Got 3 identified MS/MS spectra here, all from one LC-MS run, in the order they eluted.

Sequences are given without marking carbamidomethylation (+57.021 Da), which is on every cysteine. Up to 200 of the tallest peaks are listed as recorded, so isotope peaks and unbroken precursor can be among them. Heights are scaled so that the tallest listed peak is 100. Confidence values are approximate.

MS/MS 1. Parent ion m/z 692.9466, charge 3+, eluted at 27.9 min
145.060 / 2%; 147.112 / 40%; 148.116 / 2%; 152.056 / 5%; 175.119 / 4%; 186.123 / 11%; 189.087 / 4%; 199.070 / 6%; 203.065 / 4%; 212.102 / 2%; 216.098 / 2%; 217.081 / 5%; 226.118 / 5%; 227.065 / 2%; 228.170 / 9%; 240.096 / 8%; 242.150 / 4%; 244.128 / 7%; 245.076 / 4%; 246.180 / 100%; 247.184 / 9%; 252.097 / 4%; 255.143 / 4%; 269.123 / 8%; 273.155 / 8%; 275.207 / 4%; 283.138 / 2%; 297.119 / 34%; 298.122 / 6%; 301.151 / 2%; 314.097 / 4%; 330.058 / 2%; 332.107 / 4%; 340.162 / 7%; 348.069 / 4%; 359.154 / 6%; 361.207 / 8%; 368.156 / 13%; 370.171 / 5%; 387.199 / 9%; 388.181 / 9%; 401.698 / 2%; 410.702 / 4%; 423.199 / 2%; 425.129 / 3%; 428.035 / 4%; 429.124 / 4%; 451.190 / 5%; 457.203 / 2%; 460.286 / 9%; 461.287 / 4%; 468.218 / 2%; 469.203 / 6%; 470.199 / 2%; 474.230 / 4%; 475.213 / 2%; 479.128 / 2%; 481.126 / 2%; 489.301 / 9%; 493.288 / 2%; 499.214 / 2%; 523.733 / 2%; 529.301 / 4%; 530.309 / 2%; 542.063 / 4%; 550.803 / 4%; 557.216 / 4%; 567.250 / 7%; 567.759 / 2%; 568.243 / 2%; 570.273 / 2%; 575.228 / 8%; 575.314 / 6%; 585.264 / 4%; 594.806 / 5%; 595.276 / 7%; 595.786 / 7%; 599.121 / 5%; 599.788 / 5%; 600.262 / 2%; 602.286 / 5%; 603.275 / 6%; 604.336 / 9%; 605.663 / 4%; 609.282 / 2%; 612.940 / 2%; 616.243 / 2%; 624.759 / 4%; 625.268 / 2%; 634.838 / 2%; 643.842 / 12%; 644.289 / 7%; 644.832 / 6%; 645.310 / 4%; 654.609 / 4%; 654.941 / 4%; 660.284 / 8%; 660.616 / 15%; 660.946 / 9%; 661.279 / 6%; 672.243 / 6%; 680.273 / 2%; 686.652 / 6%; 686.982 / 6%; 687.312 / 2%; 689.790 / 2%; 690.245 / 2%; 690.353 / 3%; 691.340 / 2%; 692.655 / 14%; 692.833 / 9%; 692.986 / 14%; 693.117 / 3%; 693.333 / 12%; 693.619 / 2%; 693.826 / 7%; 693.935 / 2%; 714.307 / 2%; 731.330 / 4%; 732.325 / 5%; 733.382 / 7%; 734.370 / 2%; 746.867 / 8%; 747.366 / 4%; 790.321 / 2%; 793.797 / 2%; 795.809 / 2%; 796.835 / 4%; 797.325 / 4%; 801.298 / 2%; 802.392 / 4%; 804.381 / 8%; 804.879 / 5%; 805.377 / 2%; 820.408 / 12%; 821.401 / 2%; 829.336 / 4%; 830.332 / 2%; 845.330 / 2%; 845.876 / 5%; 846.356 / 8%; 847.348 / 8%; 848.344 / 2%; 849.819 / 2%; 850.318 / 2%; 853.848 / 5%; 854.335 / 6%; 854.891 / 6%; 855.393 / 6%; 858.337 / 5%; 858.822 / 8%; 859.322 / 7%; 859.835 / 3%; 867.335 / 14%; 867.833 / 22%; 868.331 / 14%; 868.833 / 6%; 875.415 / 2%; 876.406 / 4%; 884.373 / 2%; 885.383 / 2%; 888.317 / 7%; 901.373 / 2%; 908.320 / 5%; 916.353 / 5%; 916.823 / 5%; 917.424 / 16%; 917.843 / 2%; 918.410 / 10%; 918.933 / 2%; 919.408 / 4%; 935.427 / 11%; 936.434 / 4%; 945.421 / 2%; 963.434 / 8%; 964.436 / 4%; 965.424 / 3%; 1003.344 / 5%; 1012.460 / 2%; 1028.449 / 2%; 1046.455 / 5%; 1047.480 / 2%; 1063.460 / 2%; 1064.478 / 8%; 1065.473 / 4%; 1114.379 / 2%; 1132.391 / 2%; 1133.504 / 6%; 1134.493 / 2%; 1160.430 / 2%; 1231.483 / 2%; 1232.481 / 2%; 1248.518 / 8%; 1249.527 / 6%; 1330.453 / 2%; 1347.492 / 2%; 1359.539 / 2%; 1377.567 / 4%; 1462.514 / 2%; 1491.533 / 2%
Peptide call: SGKNSQEDS(ph)EDSEDKDVK
Est. probability: 98%
Alternatives: none close
Share of listed intensity explained: 50% | Measured neutral mass: 2075.818 Da
Annotation: y(2) at 246.18 | y(1) at 147.11 | b(16)-H3PO4 2+ iso1 at 867.83 | y(8)-H2O at 917.42 | precursor-H3PO4 3+ iso1 at 660.62 | b(16)-H3PO4 2+ iso2 at 868.33 | b(16)-H3PO4 2+ at 867.34 | y(7) at 820.41 | y(8) at 935.43 | int GK at 186.12 | y(8)-NH3 at 918.41 | precursor-H3PO4 3+ iso2 at 660.95 | b(4) at 387.20 | y(4) at 489.30 | y(5) at 604.34 | y(2)-H2O at 228.17 | y(2) iso1 at 247.18 | precursor-H3PO4 3+ at 660.28 | b(8) at 846.36 | y(9) at 1064.48 | b(3) at 273.16 | y(3) at 361.21 | b(15) 2+ at 858.82 | y(11)-H3PO4 at 1248.52 | int DK at 244.13 | y(10)-H3PO4 2+ at 567.25 | b(15) 2+ iso1 at 859.32 | b(16)-H3PO4 2+ iso3 at 868.83 | y(10)-H3PO4 at 1133.50 | y(11)-H3PO4 iso1 at 1249.53 | precursor-H3PO4 3+ iso3 at 661.28 | int SE-H2O at 199.07 | int DKD at 359.15 | b(4)-NH3 at 370.17 | int SE at 217.08 | b(6) at 602.29 | y(15)-H3PO4 2+ at 853.85 | y(9)-H2O at 1046.46 | y(14)-H3PO4 2+ at 796.84 | int EDS-H2O at 314.10 | b(7) at 731.33 | b(8)-NH3 at 829.34 | b(5) at 474.23 | y(7)-H2O at 802.39 | int EDS at 332.11 | y(11)-H3PO4 2+ at 624.76 | b(3)-H2O at 255.14 | b(6)-NH3 at 585.26 | int SE-CO at 189.09 | y(8)-NH3 iso1 at 919.41 | y(8) iso1 at 936.43 | y(12)-H3PO4 at 1377.57 | int DS at 203.07 | y(9) iso1 at 1065.47 | y(7) 2+ at 410.70 | int ED at 245.08 | int ED-H2O at 227.07 | y(10) 2+ at 616.24 | int SQ at 216.10 | y(8) 2+ at 468.22 | b(5)-NH3 at 457.20 | b(15)-H2O 2+ at 849.82 | b(8)-NH3 iso1 at 830.33 | y(10) at 1231.48 | y(13)-NH3 2+ at 793.80 | b(2) at 145.06 | y(1) iso1 at 148.12 | y(9)-H2O 2+ at 523.73 | y(7)-H2O 2+ at 401.70 | y(10) iso1 at 1232.48 | b(15)-H2O 2+ iso1 at 850.32 | b(7)-NH3 at 714.31

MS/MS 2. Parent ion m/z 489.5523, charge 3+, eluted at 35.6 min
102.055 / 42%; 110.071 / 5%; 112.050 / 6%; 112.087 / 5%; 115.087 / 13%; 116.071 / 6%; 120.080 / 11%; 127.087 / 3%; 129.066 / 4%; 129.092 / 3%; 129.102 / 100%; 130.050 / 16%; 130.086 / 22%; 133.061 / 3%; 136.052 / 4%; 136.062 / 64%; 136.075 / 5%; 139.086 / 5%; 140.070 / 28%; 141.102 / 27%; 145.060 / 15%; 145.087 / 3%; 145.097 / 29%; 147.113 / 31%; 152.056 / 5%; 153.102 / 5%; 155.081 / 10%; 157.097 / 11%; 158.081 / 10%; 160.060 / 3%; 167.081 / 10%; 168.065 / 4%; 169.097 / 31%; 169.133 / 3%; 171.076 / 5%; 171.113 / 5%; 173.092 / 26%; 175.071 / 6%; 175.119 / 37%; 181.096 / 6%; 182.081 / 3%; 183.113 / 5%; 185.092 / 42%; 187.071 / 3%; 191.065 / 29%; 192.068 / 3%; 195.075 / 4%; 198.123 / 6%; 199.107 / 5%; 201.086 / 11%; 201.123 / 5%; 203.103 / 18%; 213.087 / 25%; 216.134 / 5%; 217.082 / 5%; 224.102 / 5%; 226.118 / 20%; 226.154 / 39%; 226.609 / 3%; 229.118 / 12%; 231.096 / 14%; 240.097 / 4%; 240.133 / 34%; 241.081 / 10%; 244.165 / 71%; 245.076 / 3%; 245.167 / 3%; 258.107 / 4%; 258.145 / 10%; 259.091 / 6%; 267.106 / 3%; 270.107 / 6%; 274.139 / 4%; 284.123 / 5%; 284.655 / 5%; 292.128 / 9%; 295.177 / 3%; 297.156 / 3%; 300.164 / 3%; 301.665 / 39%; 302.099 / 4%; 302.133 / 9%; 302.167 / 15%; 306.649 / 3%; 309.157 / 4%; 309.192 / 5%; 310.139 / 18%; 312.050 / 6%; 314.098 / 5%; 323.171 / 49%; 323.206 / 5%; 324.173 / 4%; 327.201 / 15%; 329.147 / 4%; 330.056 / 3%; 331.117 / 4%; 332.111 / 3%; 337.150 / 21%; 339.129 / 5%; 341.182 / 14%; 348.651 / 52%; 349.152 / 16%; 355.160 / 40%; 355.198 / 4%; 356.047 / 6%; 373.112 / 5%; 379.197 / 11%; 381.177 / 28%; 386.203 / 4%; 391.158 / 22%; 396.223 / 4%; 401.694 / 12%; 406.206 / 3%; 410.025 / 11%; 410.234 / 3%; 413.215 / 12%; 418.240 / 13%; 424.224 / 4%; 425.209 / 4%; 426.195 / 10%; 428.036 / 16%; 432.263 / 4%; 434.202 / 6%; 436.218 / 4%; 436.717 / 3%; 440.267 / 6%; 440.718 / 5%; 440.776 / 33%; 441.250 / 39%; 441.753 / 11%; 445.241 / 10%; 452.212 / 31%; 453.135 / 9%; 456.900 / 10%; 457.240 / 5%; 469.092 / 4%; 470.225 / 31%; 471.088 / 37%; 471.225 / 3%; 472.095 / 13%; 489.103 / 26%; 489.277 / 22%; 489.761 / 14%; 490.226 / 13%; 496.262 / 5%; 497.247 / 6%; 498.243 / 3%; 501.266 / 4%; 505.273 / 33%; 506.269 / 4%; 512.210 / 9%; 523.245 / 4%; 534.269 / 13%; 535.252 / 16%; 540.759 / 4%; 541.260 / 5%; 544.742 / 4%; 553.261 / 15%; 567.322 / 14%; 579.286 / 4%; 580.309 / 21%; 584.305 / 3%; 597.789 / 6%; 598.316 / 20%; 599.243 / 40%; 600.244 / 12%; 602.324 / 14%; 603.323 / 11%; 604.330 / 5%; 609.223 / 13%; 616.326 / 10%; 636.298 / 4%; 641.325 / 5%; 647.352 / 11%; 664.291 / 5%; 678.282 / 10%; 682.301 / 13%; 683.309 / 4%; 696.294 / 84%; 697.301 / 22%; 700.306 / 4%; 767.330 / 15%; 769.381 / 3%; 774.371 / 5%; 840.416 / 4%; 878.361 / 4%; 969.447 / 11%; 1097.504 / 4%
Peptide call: ETPAATEAPSST(ph)PK
Est. probability: 90%
Alternatives: ETPAATEAPSS(ph)TPK [10%]
Localization is not certain.
Share of listed intensity explained: 37% | Measured neutral mass: 1465.635 Da
Annotation for the first candidate: y(1)-H2O at 129.10 | y(6) at 696.29 | y(2) at 244.17 | y(6) 2+ at 348.65 | a(1) at 102.06 | y(5) at 599.24 | y(2)-H2O at 226.15 | int PAA at 240.13 | b(5) at 470.23 | b(5)-H2O at 452.21 | y(1) at 147.11 | b(4)-H2O at 381.18 | b(2)-H2O at 213.09 | y(6) iso1 at 697.30 | y(1)-NH3 at 130.09 | y(6)-H3PO4 at 598.32 | b(3)-H2O at 310.14 | a(2) at 203.10 | y(6) 2+ iso1 at 349.15 | y(7) at 767.33 | y(3)-H3PO4 at 327.20 | b(6)-H2O at 553.26 | int TPAA at 341.18 | b(2) at 231.10 | b(7)-H2O at 682.30 | y(5) iso1 at 600.24 | y(6)-H2O at 678.28 | int PSST(ph) at 453.14 | y(4) at 512.21 | int ATE at 302.13 | int PAATEA at 541.26 | int ATE-H2O at 284.12 | b(7)-H2O iso1 at 683.31 | b(7) at 700.31 | y(8)-H2O at 878.36 | y(5)-H3PO4 at 501.27 | y(2) iso1 at 245.17 | b(5) iso1 at 471.23

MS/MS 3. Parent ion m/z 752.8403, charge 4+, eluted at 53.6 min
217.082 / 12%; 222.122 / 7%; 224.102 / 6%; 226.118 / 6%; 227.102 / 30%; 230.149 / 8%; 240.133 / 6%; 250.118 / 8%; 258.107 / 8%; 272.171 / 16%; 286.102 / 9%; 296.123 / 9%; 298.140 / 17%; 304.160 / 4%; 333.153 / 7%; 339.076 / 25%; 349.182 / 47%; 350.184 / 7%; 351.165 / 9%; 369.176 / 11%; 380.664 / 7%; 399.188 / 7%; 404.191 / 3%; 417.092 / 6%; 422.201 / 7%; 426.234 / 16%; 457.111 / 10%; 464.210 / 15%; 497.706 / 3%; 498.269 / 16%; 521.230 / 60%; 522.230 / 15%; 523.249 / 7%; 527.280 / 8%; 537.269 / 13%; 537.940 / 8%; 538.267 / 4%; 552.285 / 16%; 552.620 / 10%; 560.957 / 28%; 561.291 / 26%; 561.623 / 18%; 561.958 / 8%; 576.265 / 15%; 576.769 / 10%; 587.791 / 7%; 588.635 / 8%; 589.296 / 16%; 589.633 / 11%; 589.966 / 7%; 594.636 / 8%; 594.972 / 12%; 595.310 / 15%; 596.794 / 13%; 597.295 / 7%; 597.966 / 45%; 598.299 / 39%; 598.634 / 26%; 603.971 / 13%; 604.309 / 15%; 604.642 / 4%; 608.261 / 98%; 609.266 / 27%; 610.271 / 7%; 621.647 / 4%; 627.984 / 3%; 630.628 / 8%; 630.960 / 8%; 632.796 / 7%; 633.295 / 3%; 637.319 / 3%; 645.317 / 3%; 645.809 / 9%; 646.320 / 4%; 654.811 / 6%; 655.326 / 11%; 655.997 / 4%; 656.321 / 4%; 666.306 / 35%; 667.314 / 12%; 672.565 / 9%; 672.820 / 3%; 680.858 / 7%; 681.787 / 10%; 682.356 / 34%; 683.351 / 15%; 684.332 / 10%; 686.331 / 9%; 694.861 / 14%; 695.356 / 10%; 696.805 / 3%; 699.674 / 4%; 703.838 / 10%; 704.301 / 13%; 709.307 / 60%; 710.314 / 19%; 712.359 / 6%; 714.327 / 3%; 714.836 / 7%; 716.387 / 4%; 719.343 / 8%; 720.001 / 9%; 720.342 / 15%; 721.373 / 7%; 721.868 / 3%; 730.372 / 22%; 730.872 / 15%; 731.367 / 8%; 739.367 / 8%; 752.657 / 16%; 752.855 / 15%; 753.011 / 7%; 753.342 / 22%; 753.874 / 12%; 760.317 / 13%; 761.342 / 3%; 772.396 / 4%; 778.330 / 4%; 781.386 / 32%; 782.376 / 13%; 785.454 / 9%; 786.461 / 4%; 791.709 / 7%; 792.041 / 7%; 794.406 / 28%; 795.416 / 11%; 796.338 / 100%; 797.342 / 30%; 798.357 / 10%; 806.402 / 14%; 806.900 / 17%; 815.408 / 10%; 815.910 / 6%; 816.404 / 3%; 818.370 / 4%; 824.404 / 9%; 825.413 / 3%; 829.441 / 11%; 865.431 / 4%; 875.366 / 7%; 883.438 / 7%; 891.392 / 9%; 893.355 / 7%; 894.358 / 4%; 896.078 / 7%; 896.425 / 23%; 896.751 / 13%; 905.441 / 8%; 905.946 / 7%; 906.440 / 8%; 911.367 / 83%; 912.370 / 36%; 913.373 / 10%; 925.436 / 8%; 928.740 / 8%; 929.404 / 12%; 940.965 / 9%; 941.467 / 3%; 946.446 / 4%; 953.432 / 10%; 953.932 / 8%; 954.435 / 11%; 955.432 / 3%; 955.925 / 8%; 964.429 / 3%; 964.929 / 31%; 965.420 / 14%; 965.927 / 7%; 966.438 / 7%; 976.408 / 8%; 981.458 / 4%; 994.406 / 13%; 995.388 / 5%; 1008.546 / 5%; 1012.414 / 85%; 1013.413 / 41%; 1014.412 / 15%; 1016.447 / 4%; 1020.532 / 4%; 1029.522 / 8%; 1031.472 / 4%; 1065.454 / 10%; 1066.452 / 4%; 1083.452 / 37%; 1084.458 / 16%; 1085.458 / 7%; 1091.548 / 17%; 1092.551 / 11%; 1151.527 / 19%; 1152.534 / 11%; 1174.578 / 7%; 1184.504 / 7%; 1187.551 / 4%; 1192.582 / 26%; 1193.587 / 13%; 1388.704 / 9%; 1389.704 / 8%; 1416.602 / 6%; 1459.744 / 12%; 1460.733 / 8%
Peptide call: (pyro)-QEKPAEKPAETPVATS(ph)PTATDSTSGDSSR
Est. probability: 85%
Alternatives: (pyro)-QEKPAEKPAETPVAT(ph)SPTATDSTSGDSSR [15%]
Localization is not certain.
Share of listed intensity explained: 47% | From protein: UV excision repair protein RAD23 (RAD23B, H9YX93) | Measured neutral mass: 3007.332 Da
Annotation for the first candidate: y(8) at 796.34 | y(6) at 608.26 | y(10) at 1012.41 | y(9) at 911.37 | y(5) at 521.23 | y(7) at 709.31 | y(3) at 349.18 | y(10) iso1 at 1013.41 | y(11) at 1083.45 | y(9) iso1 at 912.37 | b(6) at 666.31 | y(8) iso1 at 797.34 | b(7) at 794.41 | y(6) iso1 at 609.27 | b(11) at 1192.58 | b(14) 2+ at 730.37 | y(7) iso1 at 710.31 | int PAE at 298.14 | int EKPA at 426.23 | y(11) iso1 at 1084.46 | y(5) iso1 at 522.23 | y(10) iso2 at 1014.41 | int PAETPV at 595.31 | y(4) at 464.21 | b(14) 2+ iso1 at 730.87 | b(13) 2+ at 694.86 | y(10)-H2O at 994.41 | b(11) iso1 at 1193.59 | b(5) at 537.27 | b(11) 2+ at 596.79 | b(14) at 1459.74 | int TD at 217.08 | b(6) iso1 at 667.31 | b(3) at 369.18 | b(18)-H2O 2+ at 954.44 | b(7) iso1 at 795.42 | b(16)-H3PO4 2+ at 815.41 | y(9) iso2 at 913.37 | y(6)-NH3 2+ at 296.12 | b(3)-H2O at 351.17 | b(13) at 1388.70 | b(13) iso1 at 1389.70 | b(14) 2+ iso2 at 731.37 | b(11) 2+ iso1 at 597.30 | y(9)-H2O at 893.36 | y(12) at 1184.50 | y(3) iso1 at 350.18 | y(6) iso2 at 610.27 | b(14)-H2O 2+ at 721.37 | int PAET at 399.19 | b(11)-H2O at 1174.58 | b(11)-H2O 2+ at 587.79 | y(11) iso2 at 1085.46 | b(16)-H3PO4 2+ iso1 at 815.91 | y(10)-NH3 at 995.39 | y(24)-H3PO4 2+ at 1187.55 | y(9)-H2O iso1 at 894.36 | y(8)-H2O at 778.33 | y(10)-H2O 2+ at 497.71 | b(12) 2+ at 645.32

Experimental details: Organisms in this study: Macaca mulatta and Rattus norvegicus. Recorded for this sample: material: dorsolateral prefrontal cortex; time: 7 years of age; age group: young; extract: heat-stable fraction, TiO2 phosphopeptide enrichment. Proteins were digested with trypsin. MS/MS acquired on Q Exactive.